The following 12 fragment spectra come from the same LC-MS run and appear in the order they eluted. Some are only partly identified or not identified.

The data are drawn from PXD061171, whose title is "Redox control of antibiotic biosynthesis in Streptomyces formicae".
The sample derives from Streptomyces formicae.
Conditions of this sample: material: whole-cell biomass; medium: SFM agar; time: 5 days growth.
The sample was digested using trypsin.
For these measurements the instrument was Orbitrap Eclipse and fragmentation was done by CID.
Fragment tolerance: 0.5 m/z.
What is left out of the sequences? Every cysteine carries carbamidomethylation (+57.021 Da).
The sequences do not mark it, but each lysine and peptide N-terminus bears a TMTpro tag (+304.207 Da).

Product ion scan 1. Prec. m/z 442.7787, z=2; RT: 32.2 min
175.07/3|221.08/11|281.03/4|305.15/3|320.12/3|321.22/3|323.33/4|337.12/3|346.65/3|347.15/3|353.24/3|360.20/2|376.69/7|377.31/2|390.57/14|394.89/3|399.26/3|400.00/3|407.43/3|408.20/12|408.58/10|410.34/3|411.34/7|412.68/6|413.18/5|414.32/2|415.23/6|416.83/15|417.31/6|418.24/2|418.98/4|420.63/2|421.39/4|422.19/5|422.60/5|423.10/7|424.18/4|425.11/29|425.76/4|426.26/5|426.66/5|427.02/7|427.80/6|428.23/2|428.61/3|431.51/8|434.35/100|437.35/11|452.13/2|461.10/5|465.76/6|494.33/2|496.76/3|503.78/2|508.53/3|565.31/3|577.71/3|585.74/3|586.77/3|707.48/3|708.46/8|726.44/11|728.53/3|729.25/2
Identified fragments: no ion series assigned
First choice: no peptide assigned

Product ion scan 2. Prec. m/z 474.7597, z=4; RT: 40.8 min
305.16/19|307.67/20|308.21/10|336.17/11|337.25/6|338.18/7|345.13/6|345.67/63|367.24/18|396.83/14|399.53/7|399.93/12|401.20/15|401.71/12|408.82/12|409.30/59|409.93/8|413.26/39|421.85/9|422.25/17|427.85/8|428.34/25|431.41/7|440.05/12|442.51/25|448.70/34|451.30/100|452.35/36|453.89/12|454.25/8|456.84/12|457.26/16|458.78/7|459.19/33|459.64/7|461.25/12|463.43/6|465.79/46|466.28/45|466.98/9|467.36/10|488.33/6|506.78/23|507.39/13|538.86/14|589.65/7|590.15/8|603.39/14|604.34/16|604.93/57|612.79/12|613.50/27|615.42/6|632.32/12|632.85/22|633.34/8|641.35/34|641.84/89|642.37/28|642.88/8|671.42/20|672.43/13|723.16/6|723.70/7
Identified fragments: no ion series assigned
First choice: no confident match

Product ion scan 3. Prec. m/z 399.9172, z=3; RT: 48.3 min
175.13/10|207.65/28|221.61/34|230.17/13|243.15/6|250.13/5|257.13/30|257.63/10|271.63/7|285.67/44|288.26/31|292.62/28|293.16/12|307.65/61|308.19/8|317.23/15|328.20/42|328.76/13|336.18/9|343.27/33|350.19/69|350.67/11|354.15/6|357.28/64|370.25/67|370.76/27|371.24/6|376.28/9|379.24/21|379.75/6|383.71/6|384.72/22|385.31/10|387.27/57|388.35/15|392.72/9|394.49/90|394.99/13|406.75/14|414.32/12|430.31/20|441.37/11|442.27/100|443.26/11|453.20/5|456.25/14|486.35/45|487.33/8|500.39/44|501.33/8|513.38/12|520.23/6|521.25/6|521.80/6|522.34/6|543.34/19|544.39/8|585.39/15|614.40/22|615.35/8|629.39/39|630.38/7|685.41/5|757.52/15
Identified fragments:
y1 175.13
b2++ 257.13
y6++ 307.65
y3 317.23
b4++ 328.20
y7++ 343.27
b1 376.28
b5++ 384.72
y4 430.31
b6++ 441.37
b2 513.38
y5 543.34
y5 isotope 544.39
y6 614.40
y6 isotope 615.35
y7 685.41
First choice: AHAALLAAR (likely, 80%)

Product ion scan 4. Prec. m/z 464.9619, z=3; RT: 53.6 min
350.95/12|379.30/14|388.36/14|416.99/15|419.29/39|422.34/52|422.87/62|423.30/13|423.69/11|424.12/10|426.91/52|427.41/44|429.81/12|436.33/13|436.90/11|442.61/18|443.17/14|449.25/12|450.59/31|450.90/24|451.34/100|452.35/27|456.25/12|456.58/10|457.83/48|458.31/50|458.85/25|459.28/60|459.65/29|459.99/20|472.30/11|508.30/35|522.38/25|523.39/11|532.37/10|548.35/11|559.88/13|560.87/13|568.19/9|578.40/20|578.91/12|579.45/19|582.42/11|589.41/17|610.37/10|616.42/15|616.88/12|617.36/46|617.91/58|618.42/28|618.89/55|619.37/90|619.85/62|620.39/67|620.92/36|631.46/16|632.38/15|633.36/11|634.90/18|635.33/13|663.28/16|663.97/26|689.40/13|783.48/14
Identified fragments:
y1 451.34
y1 isotope 452.35
precursor-H2O+++ 459.28
y2 548.35
b4 689.40
First choice: DVAVVGPK (unlikely, 25%) / QVPELAK (unlikely, 5%)

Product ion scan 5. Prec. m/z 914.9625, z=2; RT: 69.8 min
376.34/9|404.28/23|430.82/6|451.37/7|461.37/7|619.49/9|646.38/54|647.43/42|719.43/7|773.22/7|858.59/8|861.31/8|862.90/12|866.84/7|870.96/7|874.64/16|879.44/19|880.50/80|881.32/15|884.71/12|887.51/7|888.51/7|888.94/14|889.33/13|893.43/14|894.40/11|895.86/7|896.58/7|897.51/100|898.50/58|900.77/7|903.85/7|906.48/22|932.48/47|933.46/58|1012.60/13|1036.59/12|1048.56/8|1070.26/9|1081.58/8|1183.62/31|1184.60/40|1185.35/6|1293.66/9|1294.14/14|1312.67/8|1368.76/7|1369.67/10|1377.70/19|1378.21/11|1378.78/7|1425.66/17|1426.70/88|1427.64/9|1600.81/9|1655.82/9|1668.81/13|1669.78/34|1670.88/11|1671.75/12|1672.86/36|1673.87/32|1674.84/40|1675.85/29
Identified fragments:
a1 376.34
b1 404.28
b2 461.37
b4 619.49
y5 646.38
b6-H2O 879.44
b6 897.51
b6 isotope 898.50
y8 932.48
b9 1183.62
y11-H2O 1293.66
y12 1368.76
y13 1425.66
First choice: VGGTYDGNDATLWR (possible, 55%)

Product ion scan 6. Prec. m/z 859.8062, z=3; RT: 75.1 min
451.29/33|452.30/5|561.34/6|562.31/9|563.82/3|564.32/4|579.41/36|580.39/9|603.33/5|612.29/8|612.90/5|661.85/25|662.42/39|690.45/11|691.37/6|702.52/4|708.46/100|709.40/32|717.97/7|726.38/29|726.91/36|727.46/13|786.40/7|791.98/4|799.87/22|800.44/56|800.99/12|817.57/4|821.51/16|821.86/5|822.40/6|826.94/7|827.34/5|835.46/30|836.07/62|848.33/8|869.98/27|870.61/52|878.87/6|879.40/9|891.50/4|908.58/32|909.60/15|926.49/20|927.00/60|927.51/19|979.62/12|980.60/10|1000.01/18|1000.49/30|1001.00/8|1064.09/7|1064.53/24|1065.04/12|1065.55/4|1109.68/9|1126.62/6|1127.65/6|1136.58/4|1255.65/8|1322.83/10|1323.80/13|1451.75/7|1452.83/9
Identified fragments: no ion series assigned
First choice: not identified

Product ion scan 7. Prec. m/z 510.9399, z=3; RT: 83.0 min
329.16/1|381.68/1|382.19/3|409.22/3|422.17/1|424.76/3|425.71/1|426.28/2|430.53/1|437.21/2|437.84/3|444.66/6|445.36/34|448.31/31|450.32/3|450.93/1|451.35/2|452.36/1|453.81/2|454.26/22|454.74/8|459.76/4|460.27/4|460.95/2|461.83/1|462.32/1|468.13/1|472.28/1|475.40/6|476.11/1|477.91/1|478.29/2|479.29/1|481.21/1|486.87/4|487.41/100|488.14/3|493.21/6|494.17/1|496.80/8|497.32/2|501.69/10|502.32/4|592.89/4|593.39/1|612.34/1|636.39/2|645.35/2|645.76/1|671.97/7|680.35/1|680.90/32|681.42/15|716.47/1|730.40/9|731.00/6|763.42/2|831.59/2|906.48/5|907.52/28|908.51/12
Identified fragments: no ion series assigned
First choice: unassigned

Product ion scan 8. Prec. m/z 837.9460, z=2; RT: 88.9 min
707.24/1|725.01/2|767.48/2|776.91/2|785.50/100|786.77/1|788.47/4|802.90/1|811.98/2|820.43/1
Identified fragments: no ion series assigned
First choice: not identified

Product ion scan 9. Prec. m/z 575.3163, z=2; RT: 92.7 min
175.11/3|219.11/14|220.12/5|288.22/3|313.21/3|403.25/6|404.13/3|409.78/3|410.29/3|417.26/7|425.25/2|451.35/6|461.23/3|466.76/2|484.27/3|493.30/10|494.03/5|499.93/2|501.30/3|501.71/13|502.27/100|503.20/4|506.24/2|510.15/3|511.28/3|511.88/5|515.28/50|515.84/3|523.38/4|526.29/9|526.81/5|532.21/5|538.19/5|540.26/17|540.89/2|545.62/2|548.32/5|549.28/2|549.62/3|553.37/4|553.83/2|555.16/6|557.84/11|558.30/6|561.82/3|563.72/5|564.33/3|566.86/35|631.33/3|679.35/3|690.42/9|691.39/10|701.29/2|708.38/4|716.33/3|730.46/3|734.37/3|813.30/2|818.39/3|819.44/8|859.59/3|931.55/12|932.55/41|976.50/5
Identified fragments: no ion series assigned
First choice: none found

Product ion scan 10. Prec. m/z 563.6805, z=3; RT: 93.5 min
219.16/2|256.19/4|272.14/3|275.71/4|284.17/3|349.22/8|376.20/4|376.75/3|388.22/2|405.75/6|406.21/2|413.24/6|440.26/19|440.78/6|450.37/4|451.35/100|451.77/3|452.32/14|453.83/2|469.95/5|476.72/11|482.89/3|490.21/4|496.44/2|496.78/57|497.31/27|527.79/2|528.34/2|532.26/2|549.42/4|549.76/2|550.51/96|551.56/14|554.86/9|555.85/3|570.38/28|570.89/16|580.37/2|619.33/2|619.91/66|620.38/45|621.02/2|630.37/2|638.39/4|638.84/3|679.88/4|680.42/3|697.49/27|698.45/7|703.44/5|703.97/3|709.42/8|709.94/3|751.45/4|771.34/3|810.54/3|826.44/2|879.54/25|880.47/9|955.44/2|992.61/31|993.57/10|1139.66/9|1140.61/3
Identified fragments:
y6++ 349.22
y7++ 405.75
b5++ 440.26
b6++ 496.78
a2 580.37
b9++ 630.37
y6 697.49
y6 isotope 698.45
y7 810.54
b5 879.54
b5 isotope 880.47
b6 992.61
b6 isotope 993.57
First choice: RFAAEIAPVVRR (likely, 75%)

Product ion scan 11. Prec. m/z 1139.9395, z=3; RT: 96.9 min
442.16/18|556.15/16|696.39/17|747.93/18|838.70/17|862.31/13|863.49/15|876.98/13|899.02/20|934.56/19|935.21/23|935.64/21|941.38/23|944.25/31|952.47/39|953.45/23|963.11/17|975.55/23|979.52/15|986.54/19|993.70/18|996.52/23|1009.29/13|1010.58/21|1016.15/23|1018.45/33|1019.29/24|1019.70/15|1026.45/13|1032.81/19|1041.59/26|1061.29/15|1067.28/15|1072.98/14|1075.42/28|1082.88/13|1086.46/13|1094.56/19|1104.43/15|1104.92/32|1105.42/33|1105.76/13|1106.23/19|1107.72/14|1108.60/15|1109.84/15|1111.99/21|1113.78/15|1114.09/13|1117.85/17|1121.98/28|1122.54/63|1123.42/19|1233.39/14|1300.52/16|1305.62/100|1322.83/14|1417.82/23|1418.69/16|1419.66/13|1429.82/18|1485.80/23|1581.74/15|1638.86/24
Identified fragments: no ion series assigned
First choice: none found

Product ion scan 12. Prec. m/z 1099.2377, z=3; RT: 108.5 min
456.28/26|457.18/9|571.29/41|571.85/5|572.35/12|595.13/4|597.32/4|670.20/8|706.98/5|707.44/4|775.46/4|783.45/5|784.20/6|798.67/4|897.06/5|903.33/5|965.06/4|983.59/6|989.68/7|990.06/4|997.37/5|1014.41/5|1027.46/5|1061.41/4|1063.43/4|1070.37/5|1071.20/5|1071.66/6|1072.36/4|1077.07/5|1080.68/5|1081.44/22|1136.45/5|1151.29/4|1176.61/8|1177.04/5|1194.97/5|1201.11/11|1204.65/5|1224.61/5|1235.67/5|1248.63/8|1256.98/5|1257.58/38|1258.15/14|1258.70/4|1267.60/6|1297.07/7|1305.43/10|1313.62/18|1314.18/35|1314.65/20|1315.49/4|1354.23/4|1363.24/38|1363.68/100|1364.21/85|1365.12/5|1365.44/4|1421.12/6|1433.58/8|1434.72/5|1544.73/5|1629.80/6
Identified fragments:
y4 456.28
y4 isotope 457.18
y5 571.29
y6 670.20
y7 783.45
b18++ 1071.66
a8 1176.61
b8 1204.65
y24++ 1224.61
b21-H2O++ or b21-NH3++ 1248.63
b21++ 1257.58
y11 1267.60
b22++ 1314.18
b23++ 1363.24
b11 1433.58
b11 isotope 1434.72
b13 1629.80
First choice: VEWEGGEIDGGPVAQSLLEEILVDPSPR (probable, 90%)
Precursor mass error: -1.0 ppm
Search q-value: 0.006